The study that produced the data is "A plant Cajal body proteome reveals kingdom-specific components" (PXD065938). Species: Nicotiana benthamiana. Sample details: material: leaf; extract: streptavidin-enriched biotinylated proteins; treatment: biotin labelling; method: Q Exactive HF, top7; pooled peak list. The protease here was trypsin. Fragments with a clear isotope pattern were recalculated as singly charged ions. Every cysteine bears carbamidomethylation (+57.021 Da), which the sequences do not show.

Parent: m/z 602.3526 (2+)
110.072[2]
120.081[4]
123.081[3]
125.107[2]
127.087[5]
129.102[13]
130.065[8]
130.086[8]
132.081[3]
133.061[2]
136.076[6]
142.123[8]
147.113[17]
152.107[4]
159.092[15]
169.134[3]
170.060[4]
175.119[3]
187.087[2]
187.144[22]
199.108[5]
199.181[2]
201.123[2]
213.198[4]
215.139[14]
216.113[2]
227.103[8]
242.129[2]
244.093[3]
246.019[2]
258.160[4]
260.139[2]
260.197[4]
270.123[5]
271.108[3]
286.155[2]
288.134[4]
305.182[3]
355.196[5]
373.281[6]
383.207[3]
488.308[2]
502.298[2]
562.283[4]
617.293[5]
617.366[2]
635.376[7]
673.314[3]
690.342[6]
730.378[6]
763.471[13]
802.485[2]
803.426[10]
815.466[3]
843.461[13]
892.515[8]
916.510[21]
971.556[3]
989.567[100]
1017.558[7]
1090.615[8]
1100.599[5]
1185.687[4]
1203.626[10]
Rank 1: LTPEKFDLLK, confident
Elemental formula: C57H94N12O16
Explained intensity: 57%
Cleavages seen: 9 of 9
Observed mass: 1202.691 Da
Explained peaks: 120.081 = imm F, 129.102 = y1-H2O, 130.086 = y1-NH3, 147.113 = y1, 187.144 = a2, 199.108 = internal TP, 215.139 = b2, 227.103 = internal PE, 260.197 = y2, 355.196 = internal PEK, 373.281 = y3, 488.308 = y4, 617.293 = internal PEKFD, 617.366 = y5-H2O, 635.376 = y5, 730.378 = internal PEKFDL, 763.471 = y6, 892.515 = y7, 971.556 = y8-H2O, 989.567 = y8, 1090.615 = y9